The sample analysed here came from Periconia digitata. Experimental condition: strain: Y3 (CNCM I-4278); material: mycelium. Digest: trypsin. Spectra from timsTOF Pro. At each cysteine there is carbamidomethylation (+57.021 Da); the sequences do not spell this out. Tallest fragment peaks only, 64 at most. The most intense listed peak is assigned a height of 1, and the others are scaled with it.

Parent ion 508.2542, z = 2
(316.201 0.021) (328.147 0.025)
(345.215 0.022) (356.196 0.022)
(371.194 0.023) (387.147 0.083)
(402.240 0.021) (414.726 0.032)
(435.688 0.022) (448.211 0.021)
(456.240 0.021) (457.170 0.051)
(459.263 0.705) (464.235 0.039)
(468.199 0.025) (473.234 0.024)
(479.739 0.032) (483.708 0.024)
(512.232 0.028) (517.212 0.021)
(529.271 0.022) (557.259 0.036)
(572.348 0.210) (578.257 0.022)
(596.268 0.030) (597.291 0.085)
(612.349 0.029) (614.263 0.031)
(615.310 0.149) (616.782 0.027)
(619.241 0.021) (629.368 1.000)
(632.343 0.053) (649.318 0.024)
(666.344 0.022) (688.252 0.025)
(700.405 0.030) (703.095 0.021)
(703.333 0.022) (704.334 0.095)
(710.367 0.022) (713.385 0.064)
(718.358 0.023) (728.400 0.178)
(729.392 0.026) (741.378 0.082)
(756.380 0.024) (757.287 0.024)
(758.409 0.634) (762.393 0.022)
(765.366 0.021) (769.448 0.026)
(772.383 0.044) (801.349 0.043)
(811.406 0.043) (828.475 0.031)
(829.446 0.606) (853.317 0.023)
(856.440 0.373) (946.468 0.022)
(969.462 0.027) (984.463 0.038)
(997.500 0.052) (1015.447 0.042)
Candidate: GEAEGLGGGLR
Est. probability: 99%
Alternatives: -
Modifications: none; Chemical formula: C41H70N14O16; Calculated monoisotopic mass: 1014.5094 Da; Mass error: -15.3 ppm; Explained intensity: 61%; Cleavages seen: 6 of 10; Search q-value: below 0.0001; From protein: Protein YIP (PDIGIT_LOCUS10683, A0A9W4UKC9); Organism: Periconia digitata
Peak annotations: 629.368 y7, 459.263 y5, 758.409 y8, 829.446 y9, 572.348 y6, 387.147 b4, 741.378 y8-NH3, 557.259 b6, 596.268 b7-H2O, 612.349 y7-NH3, 371.194 y8-NH3++, 402.240 y4